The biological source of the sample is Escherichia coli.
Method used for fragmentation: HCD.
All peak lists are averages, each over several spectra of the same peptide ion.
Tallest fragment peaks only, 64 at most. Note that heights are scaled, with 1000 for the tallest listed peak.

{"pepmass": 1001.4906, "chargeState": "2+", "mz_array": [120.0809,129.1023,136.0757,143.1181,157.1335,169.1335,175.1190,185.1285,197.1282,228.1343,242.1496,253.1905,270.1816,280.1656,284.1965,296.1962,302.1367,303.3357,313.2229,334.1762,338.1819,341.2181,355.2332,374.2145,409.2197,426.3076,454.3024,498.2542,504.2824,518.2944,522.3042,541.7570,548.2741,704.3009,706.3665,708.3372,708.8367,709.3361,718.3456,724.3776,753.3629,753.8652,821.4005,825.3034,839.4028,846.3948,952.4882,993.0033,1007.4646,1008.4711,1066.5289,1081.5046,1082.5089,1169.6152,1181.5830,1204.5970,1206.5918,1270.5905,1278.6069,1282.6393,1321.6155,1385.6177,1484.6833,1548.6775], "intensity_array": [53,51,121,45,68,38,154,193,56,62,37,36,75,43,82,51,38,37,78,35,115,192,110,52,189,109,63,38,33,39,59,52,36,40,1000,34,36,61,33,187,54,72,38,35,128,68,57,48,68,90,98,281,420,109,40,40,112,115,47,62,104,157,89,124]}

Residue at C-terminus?
Arginine (R)

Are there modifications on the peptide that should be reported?
Yes, oxidation on N10 and oxidation on W13.

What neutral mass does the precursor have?
Taking the proton mass 1.00728 off the m/z and then multiplying by 2 gives 2000.967 Da.

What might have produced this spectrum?
1. LAVGLYDGMN[+15.9949]LDW[+15.9949]LAYR	0.99

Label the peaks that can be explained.
175.1190 (y1); 338.1819 (y2); 409.2197 (y3); 522.3042 (y4); 724.3776 (y5); 839.4028 (y6); 952.4882 (y7); 1270.5905 (y10); 1385.6177 (y11); 1548.6775 (y12); 185.1285 (b2); 284.1965 (b3); 341.2181 (b4); 454.3024 (b5); 1278.6069 (b12); 821.4005 (y6-H2O); 157.1335 (a2); 313.2229 (a4); 426.3076 (a5); 228.1343 (int(AVG)); 270.1816 (int(VGL)); 334.1762 (int(GLY)); 136.0757 (Y immonium)

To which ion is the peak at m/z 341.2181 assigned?
Ion b4 is the peak at m/z 341.2181: the first 4 residues (LAVG), charge 1+.

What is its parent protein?
Tryptophanase (tnaA, P0A853), residues 318 to 334.

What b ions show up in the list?
b2, b3, b4, b5 and b12.

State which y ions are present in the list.
y1, y2, y3, y4, y5, y6, y7, y10, y11 and y12.